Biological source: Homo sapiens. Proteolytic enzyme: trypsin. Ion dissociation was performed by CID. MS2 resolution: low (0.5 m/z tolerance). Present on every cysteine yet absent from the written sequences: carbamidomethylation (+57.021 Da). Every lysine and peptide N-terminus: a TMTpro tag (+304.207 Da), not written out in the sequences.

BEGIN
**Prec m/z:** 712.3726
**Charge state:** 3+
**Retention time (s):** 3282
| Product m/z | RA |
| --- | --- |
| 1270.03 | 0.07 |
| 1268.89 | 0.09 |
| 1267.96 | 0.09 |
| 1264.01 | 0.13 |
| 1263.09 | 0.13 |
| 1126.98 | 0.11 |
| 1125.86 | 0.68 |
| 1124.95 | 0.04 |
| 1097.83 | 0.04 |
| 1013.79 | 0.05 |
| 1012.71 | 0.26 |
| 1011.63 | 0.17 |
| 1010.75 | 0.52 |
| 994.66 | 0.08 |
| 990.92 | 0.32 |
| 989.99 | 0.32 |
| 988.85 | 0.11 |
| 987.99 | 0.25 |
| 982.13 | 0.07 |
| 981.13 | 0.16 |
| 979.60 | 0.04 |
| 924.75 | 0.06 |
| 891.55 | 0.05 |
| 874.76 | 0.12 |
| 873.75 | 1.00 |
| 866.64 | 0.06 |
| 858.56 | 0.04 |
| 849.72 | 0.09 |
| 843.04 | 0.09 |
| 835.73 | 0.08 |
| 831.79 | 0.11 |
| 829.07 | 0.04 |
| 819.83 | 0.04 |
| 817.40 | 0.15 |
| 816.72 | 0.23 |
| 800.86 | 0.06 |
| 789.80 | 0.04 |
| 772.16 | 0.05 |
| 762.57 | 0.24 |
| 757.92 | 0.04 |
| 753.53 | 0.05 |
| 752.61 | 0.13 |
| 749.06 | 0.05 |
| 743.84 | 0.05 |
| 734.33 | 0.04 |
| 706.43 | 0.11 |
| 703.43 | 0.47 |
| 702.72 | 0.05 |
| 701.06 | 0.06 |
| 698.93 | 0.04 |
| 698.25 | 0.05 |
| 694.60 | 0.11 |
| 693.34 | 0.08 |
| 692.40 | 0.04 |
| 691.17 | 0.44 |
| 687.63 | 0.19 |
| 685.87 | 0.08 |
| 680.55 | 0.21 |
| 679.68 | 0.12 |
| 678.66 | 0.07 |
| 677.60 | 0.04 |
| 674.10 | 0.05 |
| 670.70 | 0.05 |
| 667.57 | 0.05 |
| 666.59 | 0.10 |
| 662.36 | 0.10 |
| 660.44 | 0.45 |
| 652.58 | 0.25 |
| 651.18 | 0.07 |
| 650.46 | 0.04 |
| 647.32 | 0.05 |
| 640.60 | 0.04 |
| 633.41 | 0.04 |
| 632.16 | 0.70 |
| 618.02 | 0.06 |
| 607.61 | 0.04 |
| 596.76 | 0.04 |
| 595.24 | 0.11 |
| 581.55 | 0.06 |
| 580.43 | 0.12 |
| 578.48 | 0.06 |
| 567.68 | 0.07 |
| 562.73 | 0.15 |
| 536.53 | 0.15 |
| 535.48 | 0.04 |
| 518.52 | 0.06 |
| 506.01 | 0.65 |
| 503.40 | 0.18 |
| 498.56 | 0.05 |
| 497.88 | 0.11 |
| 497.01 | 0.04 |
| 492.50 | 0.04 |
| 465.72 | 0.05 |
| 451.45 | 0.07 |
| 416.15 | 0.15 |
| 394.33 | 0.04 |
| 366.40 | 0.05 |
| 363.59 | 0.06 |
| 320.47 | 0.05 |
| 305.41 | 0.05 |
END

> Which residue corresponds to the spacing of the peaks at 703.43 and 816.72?
The gap equals 113.29 and corresponds to leucine or isoleucine (L/I), which has a residue mass of 113.08.

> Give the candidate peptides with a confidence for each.
GSSPESYIHGIAESQLR - very high

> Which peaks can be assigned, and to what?
mz,ion
503.40,y4
506.01,y9(2+)
518.52,b3-H2O
536.53,b3
562.73,y10(2+)
632.16,b9(2+)
660.44,b10(2+)
687.63,y12(2+)
703.43,y6
762.57,b5
800.86,y14(2+)
816.72,y7
817.40,b13(2+)
849.72,b6
873.75,y8
874.76,y8 M+1
924.75,b15(2+)
981.13,b16(2+)
994.66,b7-H2O
1010.75,y9
1011.63,y9 M+1
1012.71,b7
1013.79,b7 M+1
1125.86,b8
1126.98,b8 M+1

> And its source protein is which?
Dedicator of cytokinesis protein 11 (DOCK11, Q5JSL3), residues 443 to 459.

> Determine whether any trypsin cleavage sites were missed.
None were missed.

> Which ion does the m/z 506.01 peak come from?
Identity of m/z 506.01: y9(2+) - the last 9 residues (HGIAESQLR), charge 2+.